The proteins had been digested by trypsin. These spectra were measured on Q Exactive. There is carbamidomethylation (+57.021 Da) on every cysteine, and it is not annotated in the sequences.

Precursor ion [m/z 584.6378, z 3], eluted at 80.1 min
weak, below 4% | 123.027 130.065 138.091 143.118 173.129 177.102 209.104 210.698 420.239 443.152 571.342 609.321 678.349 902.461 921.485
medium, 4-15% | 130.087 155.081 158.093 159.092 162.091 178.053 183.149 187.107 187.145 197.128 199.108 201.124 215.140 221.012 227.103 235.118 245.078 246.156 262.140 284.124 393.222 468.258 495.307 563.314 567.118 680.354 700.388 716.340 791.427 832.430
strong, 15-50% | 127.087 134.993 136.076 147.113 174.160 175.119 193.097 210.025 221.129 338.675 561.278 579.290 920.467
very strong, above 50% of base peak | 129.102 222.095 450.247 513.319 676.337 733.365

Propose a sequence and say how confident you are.
GYKTLLDEVGPEGFAR
Assignment confidence: secure, 99%

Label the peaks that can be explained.
175.12	y1
246.16	y2
393.22	y3
450.25	y4
579.29	y5
676.34	y6
338.68	y6^2
733.37	y7
832.43	y8
563.31	b5
791.43	b7
920.47	b8
680.35	b13^2
158.09	y1-NH3
561.28	y5-H2O
716.34	y7-NH3
902.46	b8-H2O
193.10	a2
127.09	internal GP-CO
155.08	internal GP
187.15	internal TL-CO
197.13	internal TL-H2O
199.11	internal PE-CO
215.14	internal TL
227.10	internal PE
245.08	internal DE
284.12	internal GPE
136.08	immonium Y

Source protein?
pyruvate carboxylase (BN1205_032410, V4YQK1), residues 754 to 769.